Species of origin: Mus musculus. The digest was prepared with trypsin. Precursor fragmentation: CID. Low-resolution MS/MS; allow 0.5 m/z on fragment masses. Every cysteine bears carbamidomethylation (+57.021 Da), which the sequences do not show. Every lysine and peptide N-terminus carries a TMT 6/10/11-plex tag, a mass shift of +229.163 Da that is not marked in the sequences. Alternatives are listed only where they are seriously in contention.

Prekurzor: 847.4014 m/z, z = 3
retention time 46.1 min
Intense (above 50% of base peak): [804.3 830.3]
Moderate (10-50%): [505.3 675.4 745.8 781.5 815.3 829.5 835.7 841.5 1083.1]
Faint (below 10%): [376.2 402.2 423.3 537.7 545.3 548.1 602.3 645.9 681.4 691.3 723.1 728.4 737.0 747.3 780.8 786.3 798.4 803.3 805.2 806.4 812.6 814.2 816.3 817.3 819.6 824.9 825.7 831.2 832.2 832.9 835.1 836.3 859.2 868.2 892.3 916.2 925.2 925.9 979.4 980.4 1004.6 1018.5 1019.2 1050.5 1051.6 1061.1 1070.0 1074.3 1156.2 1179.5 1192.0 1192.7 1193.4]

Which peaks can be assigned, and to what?
376.2 (y1); 505.3 (y2); 691.3 (y3); 979.4 (y6); 1050.5 (y7); 1179.5 (y8); 1070.0 (y17 2+); 402.2 (b2); 602.3 (b9 2+); 645.9 (b10 2+); 681.4 (b11 2+); 745.8 (b12 2+); 781.5 (b13 2+); 824.9 (b14 2+); 1018.5 (b17 2+); 1083.1 (b18 2+); 841.5 (precursor-H2O 3+); 980.4 (y6 isotope); 1051.6 (y7 isotope)

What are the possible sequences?
GDRGEESNESAEASSNWEK (99%)

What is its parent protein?
SWI/SNF-related matrix-associated actin-dependent regulator of chromatin subfamily A containing DEAD/H box 1 (Smarcad1, Q04692), residues 229 to 247.

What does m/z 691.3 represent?
mz=691.3; ion=y3; description=the last 3 residues (WEK), charge 1+

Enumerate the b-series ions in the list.
b2, b9, b10, b11, b12, b13, b14, b17 and b18.